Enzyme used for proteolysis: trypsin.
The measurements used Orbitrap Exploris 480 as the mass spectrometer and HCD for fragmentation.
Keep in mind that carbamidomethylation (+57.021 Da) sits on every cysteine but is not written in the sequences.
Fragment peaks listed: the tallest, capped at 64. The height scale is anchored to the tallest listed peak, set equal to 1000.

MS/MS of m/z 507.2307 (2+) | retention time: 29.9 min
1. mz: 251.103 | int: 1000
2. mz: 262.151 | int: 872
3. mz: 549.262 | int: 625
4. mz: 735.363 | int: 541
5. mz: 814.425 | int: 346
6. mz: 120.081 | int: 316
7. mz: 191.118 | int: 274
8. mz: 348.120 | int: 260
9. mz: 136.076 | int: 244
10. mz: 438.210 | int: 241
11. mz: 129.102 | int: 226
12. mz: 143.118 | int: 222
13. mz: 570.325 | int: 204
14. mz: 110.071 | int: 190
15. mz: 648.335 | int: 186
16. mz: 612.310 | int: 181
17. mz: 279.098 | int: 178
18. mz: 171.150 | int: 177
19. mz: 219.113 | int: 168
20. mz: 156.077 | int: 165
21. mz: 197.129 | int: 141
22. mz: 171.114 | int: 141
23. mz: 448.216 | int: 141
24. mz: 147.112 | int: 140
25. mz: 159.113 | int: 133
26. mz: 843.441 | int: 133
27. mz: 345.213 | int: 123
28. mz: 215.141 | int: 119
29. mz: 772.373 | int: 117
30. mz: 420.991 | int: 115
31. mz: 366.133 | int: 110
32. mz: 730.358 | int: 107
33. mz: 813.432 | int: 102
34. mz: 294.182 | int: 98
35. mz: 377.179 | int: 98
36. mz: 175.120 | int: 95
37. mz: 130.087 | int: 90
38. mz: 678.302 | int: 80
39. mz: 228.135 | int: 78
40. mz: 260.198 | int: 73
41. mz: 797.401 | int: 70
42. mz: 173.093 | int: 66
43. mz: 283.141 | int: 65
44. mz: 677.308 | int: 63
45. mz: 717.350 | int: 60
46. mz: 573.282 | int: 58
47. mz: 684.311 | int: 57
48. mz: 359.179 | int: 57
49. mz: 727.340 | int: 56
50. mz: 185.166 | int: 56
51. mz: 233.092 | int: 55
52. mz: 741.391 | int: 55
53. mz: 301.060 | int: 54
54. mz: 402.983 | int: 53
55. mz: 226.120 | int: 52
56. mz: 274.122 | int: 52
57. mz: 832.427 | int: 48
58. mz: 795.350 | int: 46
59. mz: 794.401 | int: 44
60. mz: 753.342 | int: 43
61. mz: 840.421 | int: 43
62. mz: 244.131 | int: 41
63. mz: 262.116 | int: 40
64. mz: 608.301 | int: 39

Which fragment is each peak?
y1 +R 175.120; y2 +S 262.151; y3 +N[+0.9840] 377.179; y4 +A 448.216; y5 +T 549.262; y6 +V 648.335; y7 +S 735.363; b2 +DY 279.098; b3 +S 366.133; y7-H2O 717.350; y7-H2O 2+ 359.179; b3-H2O 348.120; a2 251.103; int TA 173.093; Imm-Y 136.076

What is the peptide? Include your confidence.
DYSVTAN[+0.9840]SR 99%

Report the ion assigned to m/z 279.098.
Peak at m/z 279.098, assigned b2: the first 2 residues (DY), charge 1+.